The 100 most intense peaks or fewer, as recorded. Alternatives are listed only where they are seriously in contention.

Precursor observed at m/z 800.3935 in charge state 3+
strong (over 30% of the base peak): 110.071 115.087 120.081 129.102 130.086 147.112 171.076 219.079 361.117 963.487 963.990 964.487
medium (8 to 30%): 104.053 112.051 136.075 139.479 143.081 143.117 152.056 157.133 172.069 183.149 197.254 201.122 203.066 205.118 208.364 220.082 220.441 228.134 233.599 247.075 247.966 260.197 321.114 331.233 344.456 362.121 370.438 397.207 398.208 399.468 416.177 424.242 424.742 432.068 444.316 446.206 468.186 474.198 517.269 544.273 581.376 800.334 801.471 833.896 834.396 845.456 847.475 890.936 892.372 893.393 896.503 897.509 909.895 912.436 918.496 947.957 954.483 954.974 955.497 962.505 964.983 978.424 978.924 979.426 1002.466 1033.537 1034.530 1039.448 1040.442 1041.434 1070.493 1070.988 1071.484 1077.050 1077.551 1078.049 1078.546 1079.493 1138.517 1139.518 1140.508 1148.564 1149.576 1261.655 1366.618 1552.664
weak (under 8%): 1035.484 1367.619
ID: DMGGLPDALFVIDADHEHIAIK and a sodium ion in place of a proton (+21.982 Da), position not fixed by the fragments
Confidence: 90%
Measured neutral mass: 2398.159 Da
Assigned peaks: [(147.112, "y1"), (260.197, "y2"), (331.233, "y3"), (444.316, "y4"), (581.376, "y5"), (847.475, "y7"), (424.242, "y7²⁺"), (962.505, "y8"), (1033.537, "y9"), (517.269, "y9²⁺"), (1148.564, "y10"), (1261.655, "y11"), (963.487, "y17²⁺"), (1077.050, "y20²⁺"), (247.075, "b2"), (361.117, "b4"), (474.198, "b5"), (892.372, "b9"), (1039.448, "b10"), (1138.517, "b11"), (1366.618, "b13"), (909.895, "b17²⁺"), (978.424, "b18²⁺"), (1070.493, "b20²⁺"), (129.102, "y1-H2O"), (130.086, "y1-NH3"), (954.483, "y17-H2O²⁺"), (219.079, "a2"), (446.206, "a5"), (228.134, "int(GGL)"), (104.053, "M immonium"), (110.071, "H immonium"), (120.081, "F immonium"), (220.082, "a2 M+1"), (362.121, "b4 M+1"), (424.742, "y7²⁺ M+1"), (963.990, "y17²⁺ M+1"), (964.487, "y17²⁺ M+2"), (964.983, "y17²⁺ M+3"), (978.924, "b18²⁺ M+1"), (979.426, "b18²⁺ M+2"), (1070.988, "b20²⁺ M+1"), (1071.484, "b20²⁺ M+2"), (1077.551, "y20²⁺ M+1"), (1078.049, "y20²⁺ M+2"), (1078.546, "y20²⁺ M+3"), (1139.518, "b11 M+1"), (1149.576, "y10 M+1"), (1367.619, "b13 M+1")]

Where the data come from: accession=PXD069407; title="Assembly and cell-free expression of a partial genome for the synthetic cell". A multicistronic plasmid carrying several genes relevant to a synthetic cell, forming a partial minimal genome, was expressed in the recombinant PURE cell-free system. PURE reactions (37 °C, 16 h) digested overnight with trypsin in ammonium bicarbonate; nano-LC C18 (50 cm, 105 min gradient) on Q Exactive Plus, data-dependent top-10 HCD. Sample conditions: material: cell-free expression reaction (PURE system); time: 16 h at 37 °C; extract: tryptic digest. The sample was digested using trypsin.